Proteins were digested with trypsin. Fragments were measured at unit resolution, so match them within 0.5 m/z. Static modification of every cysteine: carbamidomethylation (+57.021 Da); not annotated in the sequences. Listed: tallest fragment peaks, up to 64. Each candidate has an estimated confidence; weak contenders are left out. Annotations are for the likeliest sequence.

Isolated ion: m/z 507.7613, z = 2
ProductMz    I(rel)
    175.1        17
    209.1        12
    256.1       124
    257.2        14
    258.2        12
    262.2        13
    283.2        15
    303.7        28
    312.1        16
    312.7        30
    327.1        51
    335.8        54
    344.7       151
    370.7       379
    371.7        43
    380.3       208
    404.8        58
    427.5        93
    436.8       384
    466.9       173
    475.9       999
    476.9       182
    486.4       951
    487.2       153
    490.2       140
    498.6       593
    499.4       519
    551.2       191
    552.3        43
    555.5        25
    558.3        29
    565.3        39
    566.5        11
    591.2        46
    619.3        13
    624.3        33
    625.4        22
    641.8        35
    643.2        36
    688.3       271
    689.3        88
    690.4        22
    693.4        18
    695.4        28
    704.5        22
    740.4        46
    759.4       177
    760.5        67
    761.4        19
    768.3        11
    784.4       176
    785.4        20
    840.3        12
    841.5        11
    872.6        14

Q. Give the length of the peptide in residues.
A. It has 8 residues.

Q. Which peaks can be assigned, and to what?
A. {"y1": 175.1, "y4": 551.2, "y5": 688.3, "y5++": 344.7, "y6": 759.4, "y6++": 380.3, "y7++": 436.8, "b2": 256.1, "b3": 327.1, "b5": 565.3, "p-H2O++": 498.6, "y4 13C": 552.3, "b5 13C": 566.5, "y5 13C": 689.3, "y6 13C": 760.5}

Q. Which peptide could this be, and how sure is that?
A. (carb)-VIAHTQM(ox)R 85%

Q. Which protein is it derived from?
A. Large ribosomal subunit protein uL3 (RPL3, P39023, Homo sapiens), residues 162 to 169.

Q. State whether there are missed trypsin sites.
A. It has none.